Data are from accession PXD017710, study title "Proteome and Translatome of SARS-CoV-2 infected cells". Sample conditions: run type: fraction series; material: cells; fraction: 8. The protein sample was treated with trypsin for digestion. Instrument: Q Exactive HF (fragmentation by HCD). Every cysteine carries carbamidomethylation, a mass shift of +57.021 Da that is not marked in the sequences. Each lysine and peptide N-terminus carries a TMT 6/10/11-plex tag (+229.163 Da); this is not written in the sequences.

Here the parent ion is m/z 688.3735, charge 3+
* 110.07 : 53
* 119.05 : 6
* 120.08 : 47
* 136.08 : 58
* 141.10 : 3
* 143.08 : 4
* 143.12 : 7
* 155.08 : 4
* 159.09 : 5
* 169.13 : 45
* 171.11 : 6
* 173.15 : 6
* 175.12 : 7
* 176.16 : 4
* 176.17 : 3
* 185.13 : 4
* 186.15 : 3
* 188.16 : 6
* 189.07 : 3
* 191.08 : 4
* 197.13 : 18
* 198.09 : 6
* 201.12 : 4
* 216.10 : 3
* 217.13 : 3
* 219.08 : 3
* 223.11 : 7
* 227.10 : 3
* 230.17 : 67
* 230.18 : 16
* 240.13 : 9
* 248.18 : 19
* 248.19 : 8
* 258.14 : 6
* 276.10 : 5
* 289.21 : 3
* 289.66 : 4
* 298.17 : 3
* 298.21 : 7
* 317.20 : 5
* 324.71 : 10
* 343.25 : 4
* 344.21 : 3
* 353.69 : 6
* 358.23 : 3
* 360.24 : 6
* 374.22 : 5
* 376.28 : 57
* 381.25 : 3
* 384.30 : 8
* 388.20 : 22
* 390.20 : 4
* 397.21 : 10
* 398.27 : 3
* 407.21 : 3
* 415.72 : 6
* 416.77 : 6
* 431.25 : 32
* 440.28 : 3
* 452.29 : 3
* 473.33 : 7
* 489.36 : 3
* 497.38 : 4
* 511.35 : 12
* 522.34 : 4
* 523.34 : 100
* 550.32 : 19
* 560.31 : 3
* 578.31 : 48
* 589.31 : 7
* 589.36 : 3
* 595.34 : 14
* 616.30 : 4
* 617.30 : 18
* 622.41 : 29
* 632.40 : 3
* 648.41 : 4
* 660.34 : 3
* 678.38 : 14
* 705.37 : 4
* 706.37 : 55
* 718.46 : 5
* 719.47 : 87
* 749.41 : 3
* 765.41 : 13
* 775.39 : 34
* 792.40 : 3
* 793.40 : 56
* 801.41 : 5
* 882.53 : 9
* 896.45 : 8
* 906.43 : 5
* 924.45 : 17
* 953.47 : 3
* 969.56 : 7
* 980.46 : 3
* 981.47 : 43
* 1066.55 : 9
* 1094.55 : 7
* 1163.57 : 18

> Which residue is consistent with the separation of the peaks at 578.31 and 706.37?
Measured gap 128.06 versus residue mass 128.06: a match to glutamine (Q).

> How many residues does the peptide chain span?
Peptide length = 15 residues.

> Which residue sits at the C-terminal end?
Lysine, written K.

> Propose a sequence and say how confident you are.
SGGFQSMGLSYPVFK
Posterior probability: 99%
Lower-ranked matches: none

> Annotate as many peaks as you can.
376.28 y1+, 523.34 y2+, 622.41 y3+, 719.47 y4+, 360.24 y4++, 882.53 y5+, 969.56 y6+, 317.20 b1+, 374.22 b2+, 431.25 b3+, 578.31 b4+, 706.37 b5+, 793.40 b6+, 924.45 b7+, 981.47 b8+, 1094.55 b9+, 560.31 b4-H2O+, 775.39 b6-H2O+, 906.43 b7-H2O+, 1163.57 b10-H2O+, 289.21 a1+, 550.32 a4+, 678.38 a5+, 765.41 a6+, 896.45 a7+, 953.47 a8+, 1066.55 a9+, 143.12 int(GL-CO), 169.13 int(PV-CO), 171.11 int(GL), 189.07 int(MG), 191.08 int(SM-CO), 197.13 int(PV), 198.09 int(QS-H2O), 201.12 int(LS), 216.10 int(QS), 219.08 int(SM), 240.13 int(GLS-H2O), 258.14 int(GLS), 276.10 int(SMG), 120.08 imm(F), 136.08 imm(Y), 230.17 intact tag

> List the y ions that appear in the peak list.
y1, y2, y3, y4, y5 and y6.

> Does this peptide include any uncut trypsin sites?
Count: 0.

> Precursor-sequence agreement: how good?
The computed m/z is 688.3727; the error is therefore +1.1 ppm.

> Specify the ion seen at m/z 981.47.
The ion b8+ accounts for m/z 981.47: the first 8 residues (SGGFQSMG), charge 1+.